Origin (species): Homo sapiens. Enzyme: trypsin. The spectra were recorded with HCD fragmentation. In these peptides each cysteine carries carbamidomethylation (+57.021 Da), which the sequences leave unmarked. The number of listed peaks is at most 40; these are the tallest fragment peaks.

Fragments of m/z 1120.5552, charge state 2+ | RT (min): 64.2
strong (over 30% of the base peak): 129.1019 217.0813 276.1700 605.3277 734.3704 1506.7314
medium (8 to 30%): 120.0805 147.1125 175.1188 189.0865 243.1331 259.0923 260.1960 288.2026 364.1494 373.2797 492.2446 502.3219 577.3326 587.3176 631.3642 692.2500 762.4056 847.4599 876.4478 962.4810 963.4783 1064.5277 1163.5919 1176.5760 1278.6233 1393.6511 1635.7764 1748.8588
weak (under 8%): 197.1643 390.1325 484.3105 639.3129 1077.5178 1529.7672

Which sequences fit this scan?
SEFKLELDDVTSNMEQ(deam)IIK
Assignment confidence: 99%
Lower-ranked matches: nothing close

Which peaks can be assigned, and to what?
120.0805 [Imm-F]; 129.1019 [y1-H2O]; 147.1125 [y1]; 189.0865 [a2]; 217.0813 [b2]; 243.1331 [internal LE]; 259.0923 [internal EQ(deam)]; 260.1960 [y2]; 276.1700 [internal FK]; 364.1494 [b3]; 373.2797 [y3]; 390.1325 [internal MEQ(deam)]; 484.3105 [y4-H2O]; 492.2446 [b4]; 502.3219 [y4]; 577.3326 [a5]; 587.3176 [b5-H2O]; 605.3277 [b5]; 631.3642 [y5]; 639.3129 [b11²⁺]; 734.3704 [b6]; 762.4056 [y6]; 847.4599 [b7]; 876.4478 [y7]; 962.4810 [b8]; 963.4783 [y8]; 1064.5277 [y9]; 1163.5919 [y10]; 1176.5760 [b10]; 1278.6233 [y11]; 1393.6511 [y12]; 1506.7314 [y13]; 1635.7764 [y14]; 1748.8588 [y15]